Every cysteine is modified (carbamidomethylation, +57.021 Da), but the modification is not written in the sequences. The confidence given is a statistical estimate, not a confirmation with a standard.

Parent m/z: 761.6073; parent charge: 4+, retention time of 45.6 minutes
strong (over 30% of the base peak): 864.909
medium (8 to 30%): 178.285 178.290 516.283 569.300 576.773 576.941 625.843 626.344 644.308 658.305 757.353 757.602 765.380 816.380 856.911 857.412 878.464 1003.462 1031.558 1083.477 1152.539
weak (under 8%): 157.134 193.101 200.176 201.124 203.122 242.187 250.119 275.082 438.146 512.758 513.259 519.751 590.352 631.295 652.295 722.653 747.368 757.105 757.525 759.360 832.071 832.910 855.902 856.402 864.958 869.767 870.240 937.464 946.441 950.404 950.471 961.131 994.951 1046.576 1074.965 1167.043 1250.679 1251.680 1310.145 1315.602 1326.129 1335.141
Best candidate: SGKYDTIICNYPNGDMVGHTGVM[Oxidation]EAAVK
Reliability: possible
Other candidates: SGKYDTIICNYPNGDM[Oxidation]VGHTGVMEAAVK (possible)
The peaks do not settle the modification site.
Protein match: 2,3-bisphosphoglycerate-independent phosphoglycerate mutase (gpmI, Q8XDE9) | Observed mass: 3042.400 Da
Peak assignments (best match): 275.08 is CN internal | 438.15 is CNY internal | 519.75 is b9^2+ | 576.77 is b10^2+ | 576.94 is y17^3+ | 631.30 is y18^3+ | 652.30 is b6 | 658.31 is b11^2+ | 722.65 is y20^3+ | 747.37 is b7-18 | 757.11 is precursor-18^4+ | 757.35 is precursor-17^4+ | 757.60 is precursor-17^4+ isotope | 759.36 is y15^2+ | 765.38 is b7 | 816.38 is y16^2+ | 832.91 is y17-64^2+ | 855.90 is y17-18^2+ | 856.40 is y17-17^2+ | 864.91 is y17^2+ | 878.46 is b8 | 946.44 is y18^2+ | 994.95 is y19-17^2+ | 1003.46 is y19^2+ | 1074.97 is y20-17^2+ | 1083.48 is y20^2+ | 1152.54 is b10 | 1315.60 is b11

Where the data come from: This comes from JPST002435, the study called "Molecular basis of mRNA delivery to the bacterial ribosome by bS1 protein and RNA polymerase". Taxonomy: Escherichia coli. Conditions of this sample: fraction: peptide SEC fraction 7. The digesting enzyme was trypsin. Mass spectrometer: Orbitrap Fusion Lumos. Fragmentation method: HCD.